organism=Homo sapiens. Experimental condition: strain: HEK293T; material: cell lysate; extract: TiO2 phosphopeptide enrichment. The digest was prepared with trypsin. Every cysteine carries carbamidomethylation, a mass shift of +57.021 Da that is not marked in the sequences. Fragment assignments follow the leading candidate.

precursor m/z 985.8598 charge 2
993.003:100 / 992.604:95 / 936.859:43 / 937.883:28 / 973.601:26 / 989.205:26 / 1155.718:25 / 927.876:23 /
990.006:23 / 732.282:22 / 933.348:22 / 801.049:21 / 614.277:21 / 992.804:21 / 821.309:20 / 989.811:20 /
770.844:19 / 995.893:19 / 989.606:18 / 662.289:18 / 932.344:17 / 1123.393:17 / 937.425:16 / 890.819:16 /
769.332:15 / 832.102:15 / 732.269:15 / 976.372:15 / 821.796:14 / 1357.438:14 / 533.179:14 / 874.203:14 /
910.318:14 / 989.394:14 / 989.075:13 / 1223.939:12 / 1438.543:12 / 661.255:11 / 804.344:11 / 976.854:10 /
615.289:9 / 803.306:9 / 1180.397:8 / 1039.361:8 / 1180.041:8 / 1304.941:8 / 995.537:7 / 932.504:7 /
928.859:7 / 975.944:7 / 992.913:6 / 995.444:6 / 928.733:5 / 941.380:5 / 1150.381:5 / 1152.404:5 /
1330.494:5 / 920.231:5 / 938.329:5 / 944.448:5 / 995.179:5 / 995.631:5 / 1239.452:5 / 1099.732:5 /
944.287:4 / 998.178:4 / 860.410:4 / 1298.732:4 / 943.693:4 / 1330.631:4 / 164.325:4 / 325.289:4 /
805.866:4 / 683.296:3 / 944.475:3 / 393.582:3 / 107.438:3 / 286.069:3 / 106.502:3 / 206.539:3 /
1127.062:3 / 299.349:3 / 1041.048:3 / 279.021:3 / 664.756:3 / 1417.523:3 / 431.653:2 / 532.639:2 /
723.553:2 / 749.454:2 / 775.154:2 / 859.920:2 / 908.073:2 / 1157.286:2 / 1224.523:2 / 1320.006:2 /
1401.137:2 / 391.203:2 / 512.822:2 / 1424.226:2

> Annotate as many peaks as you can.
533.179	y3
614.277	b7
683.296	b8-H3PO4
732.269	y5
803.306	y6
821.309	y14 2+
910.318	b9
932.344	y7
936.859	prec-H3PO4 2+
941.380	b10-H3PO4
976.854	prec-H2O 2+
1039.361	b10
1150.381	b11-H2O
1239.452	b12
1357.438	y10
1438.543	b14

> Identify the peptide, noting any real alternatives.
  EEAGGGIS(ph)EEEAAQY(ph)DR (confidence 99%)

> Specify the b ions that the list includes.
b7, b9, b10, b12 and b14.